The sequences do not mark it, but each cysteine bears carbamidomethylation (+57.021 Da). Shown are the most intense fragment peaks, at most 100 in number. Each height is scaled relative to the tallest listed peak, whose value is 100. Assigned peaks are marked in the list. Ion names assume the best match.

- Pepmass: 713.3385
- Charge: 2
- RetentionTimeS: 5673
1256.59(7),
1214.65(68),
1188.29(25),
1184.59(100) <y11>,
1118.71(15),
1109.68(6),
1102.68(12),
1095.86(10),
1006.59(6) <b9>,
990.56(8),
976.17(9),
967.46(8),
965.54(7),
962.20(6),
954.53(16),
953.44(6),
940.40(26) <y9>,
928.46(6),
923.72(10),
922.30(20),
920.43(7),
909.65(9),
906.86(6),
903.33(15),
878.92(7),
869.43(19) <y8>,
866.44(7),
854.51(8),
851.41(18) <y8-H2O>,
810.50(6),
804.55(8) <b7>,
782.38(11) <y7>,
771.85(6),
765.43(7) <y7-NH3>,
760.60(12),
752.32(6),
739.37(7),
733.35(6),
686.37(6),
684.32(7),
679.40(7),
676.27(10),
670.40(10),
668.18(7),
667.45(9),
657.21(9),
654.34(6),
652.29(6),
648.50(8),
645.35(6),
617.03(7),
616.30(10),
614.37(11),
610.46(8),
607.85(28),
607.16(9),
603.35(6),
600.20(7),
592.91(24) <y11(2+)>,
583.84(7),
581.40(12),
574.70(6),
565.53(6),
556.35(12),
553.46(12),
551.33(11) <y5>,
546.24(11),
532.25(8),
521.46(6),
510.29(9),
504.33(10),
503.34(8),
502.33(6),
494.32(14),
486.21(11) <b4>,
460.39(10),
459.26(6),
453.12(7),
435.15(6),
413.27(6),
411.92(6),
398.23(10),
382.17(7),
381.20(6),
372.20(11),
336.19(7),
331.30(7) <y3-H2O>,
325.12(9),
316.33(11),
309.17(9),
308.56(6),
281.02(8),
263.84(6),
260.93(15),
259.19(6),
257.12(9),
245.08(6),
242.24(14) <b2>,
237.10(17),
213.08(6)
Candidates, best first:
1. LQPFASCAMASSR | 99%
Modified residues: only the fixed ones
Molecular formula: C59H96N18O19S2
Mass error: +5.9 ppm
Matched intensity: 24%
Backbone bonds with an ion: 7 of 12
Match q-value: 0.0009
Precursor neutral mass: 1424.662 Da
Order taken from the database: L1-Q2, P3-F4, A10-R13

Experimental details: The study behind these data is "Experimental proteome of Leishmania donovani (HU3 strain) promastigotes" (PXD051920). The biological material was derived from Leishmania donovani. The sample: strain: HU3; material: promastigote cells; time: mid-logarithmic growth phase; medium: RPMI with 10% fetal bovine serum and hemin. For digestion, trypsin was used. Spectrometer: LTQ Orbitrap Velos. Fragment tolerance: 0.5 m/z.